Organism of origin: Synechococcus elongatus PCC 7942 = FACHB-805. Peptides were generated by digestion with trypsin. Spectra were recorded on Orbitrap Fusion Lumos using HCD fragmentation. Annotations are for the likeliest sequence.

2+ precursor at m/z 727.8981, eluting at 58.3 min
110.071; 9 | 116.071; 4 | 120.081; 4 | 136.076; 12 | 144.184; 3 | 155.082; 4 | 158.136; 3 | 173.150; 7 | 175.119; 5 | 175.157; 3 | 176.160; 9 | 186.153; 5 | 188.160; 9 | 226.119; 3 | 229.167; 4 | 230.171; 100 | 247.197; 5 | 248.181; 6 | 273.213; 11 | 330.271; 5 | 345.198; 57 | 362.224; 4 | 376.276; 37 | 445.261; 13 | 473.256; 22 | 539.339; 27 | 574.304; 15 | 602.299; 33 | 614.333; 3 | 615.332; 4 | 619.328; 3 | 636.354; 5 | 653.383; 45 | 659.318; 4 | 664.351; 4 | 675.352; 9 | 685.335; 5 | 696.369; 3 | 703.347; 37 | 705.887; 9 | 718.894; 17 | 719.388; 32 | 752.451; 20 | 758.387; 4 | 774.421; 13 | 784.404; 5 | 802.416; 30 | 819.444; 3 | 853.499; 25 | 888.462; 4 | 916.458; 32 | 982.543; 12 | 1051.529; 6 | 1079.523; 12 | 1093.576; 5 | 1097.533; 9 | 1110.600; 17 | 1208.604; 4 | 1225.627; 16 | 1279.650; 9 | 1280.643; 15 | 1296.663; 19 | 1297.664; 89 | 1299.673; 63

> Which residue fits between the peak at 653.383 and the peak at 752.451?
The gap comes to 99.068. The residue that fits is valine (V), residue mass 99.068.

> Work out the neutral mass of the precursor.
1453.782 Da [(m/z − 1.00728) × 2].

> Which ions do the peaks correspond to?
136.076 (imm(Y)) | 230.171 (cleaved tag) | 345.198 (b1) | 376.276 (y1) | 445.261 (a2) | 473.256 (b2) | 539.339 (y2) | 574.304 (a3) | 602.299 (b3) | 636.354 (y3-NH3) | 653.383 (y3) | 675.352 (a4) | 685.335 (b4-H2O) | 703.347 (b4) | 718.894 (precursor-H2O++) | 719.388 (precursor-NH3++) | 752.451 (y4) | 774.421 (a5) | 784.404 (b5-H2O) | 802.416 (b5) | 853.499 (y5) | 888.462 (a6) | 916.458 (b6) | 982.543 (y6) | 1051.529 (a7) | 1079.523 (b7) | 1093.576 (y7-NH3) | 1110.600 (y7)

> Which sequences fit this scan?
(+229.16)-DQETVNYK(+229.16) 0.99